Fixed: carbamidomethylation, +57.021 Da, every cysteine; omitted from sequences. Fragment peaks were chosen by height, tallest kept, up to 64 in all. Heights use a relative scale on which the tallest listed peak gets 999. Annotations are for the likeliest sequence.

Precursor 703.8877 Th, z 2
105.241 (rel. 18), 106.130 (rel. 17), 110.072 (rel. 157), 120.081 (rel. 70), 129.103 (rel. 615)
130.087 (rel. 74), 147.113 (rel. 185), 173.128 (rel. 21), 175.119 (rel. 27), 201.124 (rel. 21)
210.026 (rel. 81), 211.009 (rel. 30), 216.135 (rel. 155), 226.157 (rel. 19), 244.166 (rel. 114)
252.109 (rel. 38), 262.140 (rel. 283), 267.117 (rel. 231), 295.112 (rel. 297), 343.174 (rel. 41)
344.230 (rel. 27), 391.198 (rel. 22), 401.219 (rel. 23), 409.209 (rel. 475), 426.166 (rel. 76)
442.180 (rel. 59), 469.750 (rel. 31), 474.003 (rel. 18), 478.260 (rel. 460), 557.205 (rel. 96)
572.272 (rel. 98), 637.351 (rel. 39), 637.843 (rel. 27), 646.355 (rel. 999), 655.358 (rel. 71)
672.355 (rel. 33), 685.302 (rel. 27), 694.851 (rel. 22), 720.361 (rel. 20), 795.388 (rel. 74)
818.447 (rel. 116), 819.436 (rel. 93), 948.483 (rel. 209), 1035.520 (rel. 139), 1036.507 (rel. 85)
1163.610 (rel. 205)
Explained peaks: 244.166 = y2 +KP, 343.174 = b3 +RAD, 720.361 = b6 +LYT, 819.436 = b7 +V, 948.483 = b8 +E, 1035.520 = b9 +S, 1163.610 = b10 +K, 646.355 = b11^2 +K, 226.157 = y2-18, 401.219 = b7-18^2, 637.351 = b11-18^2, 637.843 = b11-17^2, 344.230 = int. SKK
Leading candidate: RADLYTVESKKP
P(correct): 99%
Modified residues: none
Molecular formula: C62H103N17O20
Mass error: +3.1 ppm
Matched intensity: 32%
Backbone bonds with an ion: 7 of 11
Protein match: Omega-amidase NIT2 (Nit2, Q9JHW2)
Protein's organism: Mus musculus
Measured neutral mass: 1405.761 Da

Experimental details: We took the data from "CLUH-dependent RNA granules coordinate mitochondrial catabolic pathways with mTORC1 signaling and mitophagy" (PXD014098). Sample from Mus musculus. Experimental condition: material: primary hepatocytes; genotype: liver-specific Cluh knockout. enzyme=trypsin. Instrument and fragmentation method: Q Exactive, HCD.